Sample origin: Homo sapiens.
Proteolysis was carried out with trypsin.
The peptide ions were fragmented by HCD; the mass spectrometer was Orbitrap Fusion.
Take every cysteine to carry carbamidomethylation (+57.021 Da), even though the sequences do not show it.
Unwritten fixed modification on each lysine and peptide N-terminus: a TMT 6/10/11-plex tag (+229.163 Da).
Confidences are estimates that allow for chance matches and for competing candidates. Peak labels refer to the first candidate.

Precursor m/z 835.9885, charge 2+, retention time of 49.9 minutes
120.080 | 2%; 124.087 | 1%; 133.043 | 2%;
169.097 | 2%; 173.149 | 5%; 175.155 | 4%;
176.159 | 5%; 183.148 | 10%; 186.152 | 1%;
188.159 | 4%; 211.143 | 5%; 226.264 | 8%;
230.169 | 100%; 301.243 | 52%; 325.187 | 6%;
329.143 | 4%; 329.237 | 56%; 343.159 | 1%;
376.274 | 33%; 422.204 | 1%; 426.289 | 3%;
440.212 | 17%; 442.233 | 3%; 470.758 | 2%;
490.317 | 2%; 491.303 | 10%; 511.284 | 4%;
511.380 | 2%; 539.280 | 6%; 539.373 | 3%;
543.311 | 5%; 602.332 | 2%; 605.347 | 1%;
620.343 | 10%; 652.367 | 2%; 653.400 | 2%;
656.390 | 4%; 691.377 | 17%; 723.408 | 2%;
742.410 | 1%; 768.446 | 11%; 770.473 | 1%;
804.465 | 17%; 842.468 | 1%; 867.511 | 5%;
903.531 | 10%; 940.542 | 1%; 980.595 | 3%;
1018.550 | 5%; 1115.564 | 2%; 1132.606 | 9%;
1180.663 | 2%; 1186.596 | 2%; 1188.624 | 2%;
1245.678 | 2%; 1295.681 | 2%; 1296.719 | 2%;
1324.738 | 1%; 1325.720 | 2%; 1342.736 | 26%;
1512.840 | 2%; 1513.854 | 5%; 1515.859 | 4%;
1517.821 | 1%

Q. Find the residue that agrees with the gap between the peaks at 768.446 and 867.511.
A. The gap comes to 99.065. The residue that fits is valine (V), residue mass 99.068.

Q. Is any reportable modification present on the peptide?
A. No reportable modification.

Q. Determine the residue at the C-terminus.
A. The residue is lysine (K).

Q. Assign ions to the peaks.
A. 376.274 is y1 +K; 491.303 is y2 +D; 620.343 is y3 +E; 691.377 is y4 +A; 804.465 is y5 +L; 903.531 is y6 +V; 1018.550 is y7 +D; 1132.606 is y8 +N; 1245.678 is y9 +I; 1342.736 is y10 +P; 329.237 is b1 +V; 426.289 is b2 +P; 539.373 is b3 +I; 768.446 is b5 +ND; 867.511 is b6 +V; 980.595 is b7 +L; 1180.663 is b9 +AE; 602.332 is y3-H2O; 1115.564 is y8-NH3; 1324.738 is y10-H2O; 1325.720 is y10-NH3; 301.243 is a1; 511.380 is a3; 183.148 is internal PI-CO; 211.143 is internal PI; 325.187 is internal PIN; 329.143 is internal NDV; 343.159 is internal IND; 440.212 is internal PIND; 539.280 is internal PINDV; 652.367 is internal PINDVL; 230.169 is intact tag

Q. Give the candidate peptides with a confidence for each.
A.
1. VPINDVLAEDK	0.99

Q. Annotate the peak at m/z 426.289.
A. The peak at m/z 426.289 is assigned to b2, which represents the first 2 residues (VP), charge 1+.